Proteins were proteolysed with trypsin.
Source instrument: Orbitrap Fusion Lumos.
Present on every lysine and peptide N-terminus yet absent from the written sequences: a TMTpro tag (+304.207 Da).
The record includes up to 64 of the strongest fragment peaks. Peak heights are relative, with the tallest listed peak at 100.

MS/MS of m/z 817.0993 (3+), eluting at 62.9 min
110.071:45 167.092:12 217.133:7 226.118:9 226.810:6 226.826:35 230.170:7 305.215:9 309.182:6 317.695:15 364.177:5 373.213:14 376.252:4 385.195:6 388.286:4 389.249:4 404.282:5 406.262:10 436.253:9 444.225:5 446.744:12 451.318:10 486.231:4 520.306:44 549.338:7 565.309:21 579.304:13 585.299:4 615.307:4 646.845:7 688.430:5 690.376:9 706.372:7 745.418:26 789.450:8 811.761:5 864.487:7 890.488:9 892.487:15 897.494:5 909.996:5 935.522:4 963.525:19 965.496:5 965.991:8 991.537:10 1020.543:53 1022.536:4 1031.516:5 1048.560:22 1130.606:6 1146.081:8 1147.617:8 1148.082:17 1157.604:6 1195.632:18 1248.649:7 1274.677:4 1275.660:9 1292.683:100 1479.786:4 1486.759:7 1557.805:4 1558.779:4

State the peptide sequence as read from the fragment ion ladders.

The uncharged mass of the precursor at m/z 817.0993 (3+) is 2448.276 Da.

Take water plus a proton (19.018) as the start and read the y series from the C-terminus:
y ion 389.249: +370.231 = a gap (residues unknown)
y ion 690.376: +301.127 = a gap (residues unknown)
y ion 789.450: +99.074 = V
y ion 890.488: +101.038 = T
y ion 991.537: +101.049 = T
y ion 1048.560: +57.023 = G
y ion 1195.632: +147.072 = F
y ion 1292.683: +97.051 = P
y ion 1486.759: +194.076 = a gap that could be G + H
y ion 1557.805: +71.046 = A
MH+ minus the last y ion: 891.48 = a gap (residues unknown)

b series, read from the N-terminus, beginning at a proton (1.007):
b1 406.262: +405.255 = T with the terminal +304.21
b2 520.306: +114.044 = N
b4 745.418: +225.112 = a gap that could be P + Q
b5 892.487: +147.069 = F
b6 963.525: +71.038 = A
b7 1020.543: +57.018 = G
b8 1157.604: +137.061 = H

That gives TN<225.112>FAGHPFGTTV<301.127><370.231>; these steps do not settle the rest.

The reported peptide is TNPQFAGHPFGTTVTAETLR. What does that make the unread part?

225.112 Da is PQ, whose residues add up to 225.111.
301.127 Da is TAE, whose residues add up to 301.127.
370.231 Da is TLR, whose residues add up to 370.233.
Total: 2448.272 Da calculated, 2448.276 Da from the precursor.

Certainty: 0.99
Fragment ions: {"389.249": "y3", "690.376": "y6", "789.450": "y7", "890.488": "y8", "991.537": "y9", "1048.560": "y10", "1195.632": "y11", "1292.683": "y12", "646.845": "y12^2", "1486.759": "y14", "1557.805": "y15", "965.496": "y18^2", "406.262": "b1", "520.306": "b2", "745.418": "b4", "892.487": "b5", "963.525": "b6", "1020.543": "b7", "1157.604": "b8", "579.304": "b8^2", "1274.677": "y12-H2O", "1275.660": "y12-NH3", "706.372": "y13-H2O^2", "864.487": "a5", "935.522": "a6", "226.118": "int PQ", "444.225": "int PQFA", "110.071": "H immonium", "305.215": "intact tag", "965.991": "y18^2+i"}